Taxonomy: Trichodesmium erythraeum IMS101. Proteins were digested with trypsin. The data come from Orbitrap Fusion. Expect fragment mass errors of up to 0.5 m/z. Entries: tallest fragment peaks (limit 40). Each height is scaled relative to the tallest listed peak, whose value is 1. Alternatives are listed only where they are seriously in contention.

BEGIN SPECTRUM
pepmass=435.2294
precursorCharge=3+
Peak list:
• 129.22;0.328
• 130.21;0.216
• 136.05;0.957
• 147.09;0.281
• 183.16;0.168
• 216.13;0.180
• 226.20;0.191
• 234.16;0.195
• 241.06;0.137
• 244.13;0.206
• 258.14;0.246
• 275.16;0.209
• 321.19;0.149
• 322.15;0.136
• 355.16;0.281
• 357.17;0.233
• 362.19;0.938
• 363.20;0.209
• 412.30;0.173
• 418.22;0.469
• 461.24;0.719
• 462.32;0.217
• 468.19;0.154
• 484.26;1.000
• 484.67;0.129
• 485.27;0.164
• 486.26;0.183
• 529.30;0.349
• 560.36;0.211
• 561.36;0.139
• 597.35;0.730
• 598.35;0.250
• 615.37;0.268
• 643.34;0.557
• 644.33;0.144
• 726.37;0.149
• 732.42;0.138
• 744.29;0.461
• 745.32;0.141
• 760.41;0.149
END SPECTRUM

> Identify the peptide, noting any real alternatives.
KDLEEEVVSQK 99%

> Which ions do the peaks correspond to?
147.09 → y1
216.13 → a2
226.20 → b2-H2O
244.13 → b2
258.14 → y2-NH3
275.16 → y2
357.17 → b3
362.19 → y3
363.20 → y3 iso1
461.24 → y4
462.32 → y4 iso1
468.19 → b4-H2O
486.26 → b4
560.36 → y5
615.37 → b5
744.29 → b6
745.32 → b6 iso1

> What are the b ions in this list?
b2, b3, b4, b5 and b6.